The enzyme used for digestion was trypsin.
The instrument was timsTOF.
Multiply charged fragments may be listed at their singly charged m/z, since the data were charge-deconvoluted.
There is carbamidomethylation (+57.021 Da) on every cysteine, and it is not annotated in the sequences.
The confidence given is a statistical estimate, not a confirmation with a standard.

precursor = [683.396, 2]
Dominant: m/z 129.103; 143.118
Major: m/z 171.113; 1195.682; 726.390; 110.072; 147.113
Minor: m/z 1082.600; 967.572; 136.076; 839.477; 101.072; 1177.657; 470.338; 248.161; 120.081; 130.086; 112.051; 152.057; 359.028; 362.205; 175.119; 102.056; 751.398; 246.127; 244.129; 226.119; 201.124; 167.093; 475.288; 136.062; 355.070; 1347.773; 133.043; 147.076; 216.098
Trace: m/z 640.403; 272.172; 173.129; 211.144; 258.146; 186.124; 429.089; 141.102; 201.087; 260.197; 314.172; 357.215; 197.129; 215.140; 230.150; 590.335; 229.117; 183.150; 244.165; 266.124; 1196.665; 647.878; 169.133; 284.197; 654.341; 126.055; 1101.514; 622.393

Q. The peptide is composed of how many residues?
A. Number of residues: 12.

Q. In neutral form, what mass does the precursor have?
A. The expression (m/z − 1.00728) × 2 evaluates to 1364.777 Da.

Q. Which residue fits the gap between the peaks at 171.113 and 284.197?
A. Delta = 113.084; match: leucine or isoleucine (L/I) (residue mass 113.084).

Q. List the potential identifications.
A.
  AVLDKLHNLNTK (near certain, 99%)

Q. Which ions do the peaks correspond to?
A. H immonium (110.07) | y1-H2O (129.10) | y1-NH3 (130.09) | a2 (143.12) | y1 (147.11) | b2 (171.11) | int LD-CO (201.12) | int NT (216.10) | int LD (229.12) | y2-H2O (230.15) | int DK (244.13) | y2 (248.16) | b3 (284.20) | int LDK (357.22) | y3 (362.21) | y4 (475.29) | b6-H2O (622.39) | b6 (640.40) | y11++ (647.88) | y6 (726.39) | y7 (839.48) | y8 (967.57) | y9 (1082.60) | y10 (1195.68)